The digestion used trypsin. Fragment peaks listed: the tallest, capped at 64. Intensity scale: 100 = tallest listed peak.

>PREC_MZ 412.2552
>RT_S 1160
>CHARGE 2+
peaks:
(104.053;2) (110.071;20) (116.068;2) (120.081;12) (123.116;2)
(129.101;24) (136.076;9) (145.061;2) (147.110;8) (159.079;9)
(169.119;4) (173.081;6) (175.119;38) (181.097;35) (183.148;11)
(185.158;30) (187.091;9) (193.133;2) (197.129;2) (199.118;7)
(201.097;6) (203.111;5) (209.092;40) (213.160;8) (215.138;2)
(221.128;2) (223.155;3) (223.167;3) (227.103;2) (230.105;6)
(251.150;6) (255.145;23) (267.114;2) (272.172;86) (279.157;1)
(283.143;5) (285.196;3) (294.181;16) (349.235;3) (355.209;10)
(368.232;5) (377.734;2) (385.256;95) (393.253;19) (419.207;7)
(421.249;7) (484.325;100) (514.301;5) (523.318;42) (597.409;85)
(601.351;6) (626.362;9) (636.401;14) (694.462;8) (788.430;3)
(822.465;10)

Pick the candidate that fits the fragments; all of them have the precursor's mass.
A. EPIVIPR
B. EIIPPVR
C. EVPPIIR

EPIVIPR, labeled A.

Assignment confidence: secure, 99%
Peak annotations:
y1+: 175.119
b2-H2O+: 209.092
internal-IV: 213.160
b2+: 227.103
y2-NH3+: 255.145
y2+: 272.172
y3-NH3+: 368.232
y3+: 385.256
b4-H2O+: 421.249
y4+: 484.325
y5+: 597.409
y6+: 694.462